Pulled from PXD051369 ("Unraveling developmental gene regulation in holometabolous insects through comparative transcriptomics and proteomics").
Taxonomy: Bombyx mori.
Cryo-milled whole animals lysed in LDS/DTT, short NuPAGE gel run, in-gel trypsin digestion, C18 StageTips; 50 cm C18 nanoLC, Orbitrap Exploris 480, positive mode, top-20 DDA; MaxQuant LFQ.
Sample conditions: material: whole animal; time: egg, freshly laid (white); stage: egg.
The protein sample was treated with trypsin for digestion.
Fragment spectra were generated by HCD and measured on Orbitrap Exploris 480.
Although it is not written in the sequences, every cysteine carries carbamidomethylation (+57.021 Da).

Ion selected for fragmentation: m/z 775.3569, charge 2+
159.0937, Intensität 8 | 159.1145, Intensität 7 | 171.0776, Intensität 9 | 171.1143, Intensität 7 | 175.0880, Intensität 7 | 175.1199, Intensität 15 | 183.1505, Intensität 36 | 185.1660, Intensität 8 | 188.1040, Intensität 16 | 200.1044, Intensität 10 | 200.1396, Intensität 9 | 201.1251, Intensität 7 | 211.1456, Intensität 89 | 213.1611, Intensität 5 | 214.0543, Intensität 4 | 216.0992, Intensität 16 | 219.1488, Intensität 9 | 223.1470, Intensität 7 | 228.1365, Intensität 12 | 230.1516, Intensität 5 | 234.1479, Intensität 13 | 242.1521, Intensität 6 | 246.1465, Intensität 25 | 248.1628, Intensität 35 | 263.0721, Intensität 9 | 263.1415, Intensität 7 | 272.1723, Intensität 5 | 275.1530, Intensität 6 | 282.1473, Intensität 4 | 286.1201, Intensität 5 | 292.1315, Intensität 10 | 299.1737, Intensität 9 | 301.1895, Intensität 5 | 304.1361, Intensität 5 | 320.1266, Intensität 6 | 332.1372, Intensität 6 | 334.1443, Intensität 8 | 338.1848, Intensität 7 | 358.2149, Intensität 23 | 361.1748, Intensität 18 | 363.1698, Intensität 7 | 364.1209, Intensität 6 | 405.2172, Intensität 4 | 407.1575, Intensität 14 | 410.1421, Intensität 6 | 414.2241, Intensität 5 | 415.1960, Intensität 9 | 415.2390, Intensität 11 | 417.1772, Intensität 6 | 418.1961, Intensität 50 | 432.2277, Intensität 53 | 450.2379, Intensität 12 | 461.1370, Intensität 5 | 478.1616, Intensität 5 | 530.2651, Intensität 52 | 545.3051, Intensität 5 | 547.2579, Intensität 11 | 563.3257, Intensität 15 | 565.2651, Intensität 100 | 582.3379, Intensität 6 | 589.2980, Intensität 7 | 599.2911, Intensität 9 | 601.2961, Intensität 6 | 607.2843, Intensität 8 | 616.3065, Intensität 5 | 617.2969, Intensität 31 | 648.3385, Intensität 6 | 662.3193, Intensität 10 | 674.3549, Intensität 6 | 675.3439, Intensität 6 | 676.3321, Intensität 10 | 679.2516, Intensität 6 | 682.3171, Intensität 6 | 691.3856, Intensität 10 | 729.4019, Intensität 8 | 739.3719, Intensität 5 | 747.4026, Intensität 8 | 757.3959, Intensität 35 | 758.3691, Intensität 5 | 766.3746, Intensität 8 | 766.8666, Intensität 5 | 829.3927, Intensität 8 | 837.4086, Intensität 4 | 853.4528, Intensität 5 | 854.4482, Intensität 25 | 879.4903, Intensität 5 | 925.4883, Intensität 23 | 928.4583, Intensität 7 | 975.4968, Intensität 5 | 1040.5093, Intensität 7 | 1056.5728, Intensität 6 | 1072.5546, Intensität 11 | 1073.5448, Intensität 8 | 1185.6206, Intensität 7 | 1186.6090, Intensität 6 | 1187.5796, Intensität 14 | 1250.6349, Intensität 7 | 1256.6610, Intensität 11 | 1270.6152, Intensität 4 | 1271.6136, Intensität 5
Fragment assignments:
| m/z | ion |
|---|---|
| 159.0937 | imm(W) |
| 188.1040 | a2+ |
| 216.0992 | b2+ |
| 230.1516 | y2-H2O+ |
| 248.1628 | y2+ |
| 334.1443 | internal DFA |
| 363.1698 | internal AYQ |
| 364.1209 | internal TM(ox)D |
| 405.2172 | internal YQL |
| 410.1421 | internal M(ox)DF |
| 432.2277 | y3-H2O+ |
| 450.2379 | y3+ |
| 461.1370 | b4-NH3+ |
| 478.1616 | b4+ |
| 545.3051 | y4-H2O+ |
| 563.3257 | y4+ |
| 674.3549 | y5-NH3+ |
| 679.2516 | b6-NH3+ |
| 691.3856 | y5+ |
| 837.4086 | y6-NH3+ |
| 854.4482 | y6+ |
| 925.4883 | y7+ |
| 1072.5546 | y8+ |
| 1187.5796 | y9+ |
| 1270.6152 | y10-CH4SO+ |
| 1271.6136 | y10-CH4SO+ isotope |
Proposed peptide: NTM(ox)DFAYQLW(ox)TK
Estimated confidence: 90%
Theoretical neutral mass: 1548.6919 Da | Intensity explained: 25% | Bond coverage: 9 of 11 | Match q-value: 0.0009 | Residues whose order the peaks leave open: N1-T2, T11-K12